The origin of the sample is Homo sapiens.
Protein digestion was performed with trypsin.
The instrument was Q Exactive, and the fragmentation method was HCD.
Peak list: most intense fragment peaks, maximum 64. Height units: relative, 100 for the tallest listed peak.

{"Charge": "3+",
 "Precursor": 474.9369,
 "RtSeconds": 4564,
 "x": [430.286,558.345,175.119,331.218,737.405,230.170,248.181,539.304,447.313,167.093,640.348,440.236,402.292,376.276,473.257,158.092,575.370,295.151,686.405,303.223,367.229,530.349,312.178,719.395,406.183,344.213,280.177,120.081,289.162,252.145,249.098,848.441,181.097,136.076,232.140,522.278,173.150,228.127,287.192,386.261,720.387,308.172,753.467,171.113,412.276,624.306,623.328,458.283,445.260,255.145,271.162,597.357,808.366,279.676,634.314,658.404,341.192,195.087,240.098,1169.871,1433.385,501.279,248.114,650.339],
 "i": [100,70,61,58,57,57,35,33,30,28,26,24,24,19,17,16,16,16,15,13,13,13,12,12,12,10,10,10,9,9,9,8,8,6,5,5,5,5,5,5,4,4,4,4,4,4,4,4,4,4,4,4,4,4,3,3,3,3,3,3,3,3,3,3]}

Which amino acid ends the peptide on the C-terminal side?
Arginine, written R.

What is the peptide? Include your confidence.
(+229.16)-TVQQPTVQHR - secure, 99%

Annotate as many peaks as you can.
y1 +R at 175.119 | y2 +H at 312.178 | y3 +Q at 440.236 | y4 +V at 539.304 | y5 +T at 640.348 | y6 +P at 737.405 | y7^3 +Q at 289.162 | b1 +(+229.16)-T at 331.218 | b2 +V at 430.286 | b3 +Q at 558.345 | b4 +Q at 686.405 | y1-NH3 at 158.092 | y2-NH3 at 295.151 | y4-NH3 at 522.278 | y5-NH3 at 623.328 | y6-H2O at 719.395 | y7-NH3 at 848.441 | b2-H2O at 412.276 | a1 at 303.223 | a2 at 402.292 | a3 at 530.349 | a4 at 658.404 | cleaved tag at 230.170